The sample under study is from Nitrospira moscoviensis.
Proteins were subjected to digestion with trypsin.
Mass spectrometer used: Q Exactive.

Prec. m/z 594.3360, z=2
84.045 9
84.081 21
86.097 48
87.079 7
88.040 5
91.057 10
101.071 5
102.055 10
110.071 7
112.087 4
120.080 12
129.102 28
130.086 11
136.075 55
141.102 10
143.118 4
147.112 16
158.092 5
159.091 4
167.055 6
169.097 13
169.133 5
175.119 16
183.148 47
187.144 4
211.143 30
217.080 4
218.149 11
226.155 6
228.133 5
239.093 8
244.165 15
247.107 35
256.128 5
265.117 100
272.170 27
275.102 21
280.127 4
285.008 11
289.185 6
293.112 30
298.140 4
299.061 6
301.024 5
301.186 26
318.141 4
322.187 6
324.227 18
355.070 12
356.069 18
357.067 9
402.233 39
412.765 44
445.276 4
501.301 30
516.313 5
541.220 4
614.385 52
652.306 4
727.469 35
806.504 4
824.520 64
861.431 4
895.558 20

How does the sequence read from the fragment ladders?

Neutral mass 1186.657 Da (precursor m/z 594.3360, 2+).

y ladder (C-terminus first), start = water + proton (19.018):
y1 147.112: +128.094 = K
y2 244.165: +97.053 = P
y3 301.186: +57.021 = G
y4 402.233: +101.047 = T
y5 501.301: +99.068 = V
y6 614.385: +113.084 = L/I
y7 727.469: +113.084 = L/I
y8 824.520: +97.051 = P
y9 895.558: +71.038 = A
From the last y ion up to MH+: 292.11 = a gap that fits E + Y (order open)

That gives [292.11]APLLVTGPK; these steps do not settle the rest. Each L may be isoleucine.

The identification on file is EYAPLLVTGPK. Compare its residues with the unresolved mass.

The gap of 292.11 is EY, calculated 292.106.
Whole peptide: calculated 1186.660 Da, measured 1186.657.

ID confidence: high, 99%
Identified fragments:
- imm E-H2O, 84.045
- imm K-NH3, 84.081
- imm L/I, 86.097
- a(1), 102.055
- y(1)-H2O, 129.102
- y(1)-NH3, 130.086
- imm Y, 136.075
- internal-AP-CO, 141.102
- y(1), 147.112
- internal-AP, 169.097
- internal-PL-CO, 183.148
- internal-PL, 211.143
- y(2)-H2O, 226.155
- y(2), 244.165
- internal-TGP, 256.128
- a(2), 265.117
- b(2)-H2O, 275.102
- b(2), 293.112
- y(3), 301.186
- internal-PLL, 324.227
- y(4), 402.233
- y(8)++, 412.765
- y(5), 501.301
- y(6), 614.385
- y(7), 727.469
- y(8)-H2O, 806.504
- y(8), 824.520
- y(9), 895.558